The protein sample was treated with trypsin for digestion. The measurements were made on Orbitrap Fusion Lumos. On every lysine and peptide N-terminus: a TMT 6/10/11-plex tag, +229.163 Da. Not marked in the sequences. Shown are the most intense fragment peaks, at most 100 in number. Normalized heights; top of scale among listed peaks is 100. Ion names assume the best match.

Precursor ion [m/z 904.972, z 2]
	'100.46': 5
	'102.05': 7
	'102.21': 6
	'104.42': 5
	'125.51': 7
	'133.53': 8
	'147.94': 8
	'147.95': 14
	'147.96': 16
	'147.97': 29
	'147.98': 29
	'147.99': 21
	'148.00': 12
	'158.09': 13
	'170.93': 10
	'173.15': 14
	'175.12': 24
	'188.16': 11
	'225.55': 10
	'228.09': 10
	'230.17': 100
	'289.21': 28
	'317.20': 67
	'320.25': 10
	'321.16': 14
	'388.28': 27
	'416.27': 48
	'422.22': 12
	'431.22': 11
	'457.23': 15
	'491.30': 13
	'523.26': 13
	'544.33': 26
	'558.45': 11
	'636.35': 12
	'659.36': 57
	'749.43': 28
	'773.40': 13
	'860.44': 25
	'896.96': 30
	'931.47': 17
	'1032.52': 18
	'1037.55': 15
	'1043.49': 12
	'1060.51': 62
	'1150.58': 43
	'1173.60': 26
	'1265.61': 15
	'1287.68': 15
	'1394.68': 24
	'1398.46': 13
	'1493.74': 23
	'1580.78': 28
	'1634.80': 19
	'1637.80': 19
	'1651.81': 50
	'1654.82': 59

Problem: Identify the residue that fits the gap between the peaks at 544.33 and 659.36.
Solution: gap=115.03; residue=aspartate (D); residue mass=115.03

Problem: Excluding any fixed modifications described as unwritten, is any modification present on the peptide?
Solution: No modifications to list.

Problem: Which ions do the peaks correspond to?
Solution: y1 at 175.12, y4 at 523.26, y5 at 636.35, y6 at 749.43, y10 at 1150.58, y11 at 1265.61, b1 at 317.20, b2 at 416.27, b3 at 544.33, b4 at 659.36, b5 at 773.40, b6 at 860.44, b7 at 931.47, b8 at 1060.51, b9 at 1173.60, y1-NH3 at 158.09, y2-NH3 at 321.16, b8-NH3 at 1043.49, a1 at 289.21, a2 at 388.28, a8 at 1032.52, E immonium at 102.05, cleaved tag at 230.17

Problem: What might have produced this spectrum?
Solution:
#1 SVQDNSAEILANYR	0.99